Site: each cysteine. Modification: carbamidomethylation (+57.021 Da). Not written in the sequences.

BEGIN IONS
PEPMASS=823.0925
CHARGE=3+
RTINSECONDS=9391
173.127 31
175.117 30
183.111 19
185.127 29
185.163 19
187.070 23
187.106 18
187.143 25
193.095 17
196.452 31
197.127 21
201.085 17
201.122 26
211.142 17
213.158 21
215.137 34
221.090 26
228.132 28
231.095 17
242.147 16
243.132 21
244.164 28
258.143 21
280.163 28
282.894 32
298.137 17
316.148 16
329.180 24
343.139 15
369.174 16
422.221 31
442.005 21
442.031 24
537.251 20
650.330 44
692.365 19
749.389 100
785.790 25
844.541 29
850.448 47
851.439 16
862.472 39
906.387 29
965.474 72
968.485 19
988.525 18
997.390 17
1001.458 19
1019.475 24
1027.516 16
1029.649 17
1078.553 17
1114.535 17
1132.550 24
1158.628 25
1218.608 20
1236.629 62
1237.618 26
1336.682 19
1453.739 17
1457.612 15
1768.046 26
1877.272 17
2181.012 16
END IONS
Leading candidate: GYGEGGGGLTGLLVGTLDTVLDSTSK, fairly confident
Modified residues: none
Formula: C106H175N27O40
Error: +2.7 ppm
Bonds covered: 12 of 25
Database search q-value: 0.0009
Protein: TBC1 domain family member 8B (TBC1D8B, A0A671WVB4)
Location: 33-58
Precursor neutral mass: 2466.256 Da
Annotated peaks: 422.221 is y(4), 537.251 is y(5), 650.330 is y(6), 749.389 is y(7), 850.448 is y(8), 965.474 is y(9), 1078.553 is y(10), 1236.629 is y(12), 221.090 is b(2), 906.387 is b(11), 1019.475 is b(12), 1132.550 is b(13), 1218.608 is y(12)-18, 1001.458 is b(12)-18, 1114.535 is b(13)-18, 193.095 is a(2), 228.132 is int GGL, 258.143 is int VGT, 298.137 is int DTV-18, 316.148 is int DTV, 329.180 is int GGLT

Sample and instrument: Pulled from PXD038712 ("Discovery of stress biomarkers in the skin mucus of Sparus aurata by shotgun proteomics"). Biological source: Sparus aurata. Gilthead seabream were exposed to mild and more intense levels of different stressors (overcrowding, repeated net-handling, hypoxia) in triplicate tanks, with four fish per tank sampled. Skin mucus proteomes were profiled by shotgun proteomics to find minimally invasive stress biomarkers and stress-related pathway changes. Sample conditions: material: skin mucus; treatment: hypoxia. Cleaved with trypsin. Source instrument: Q Exactive.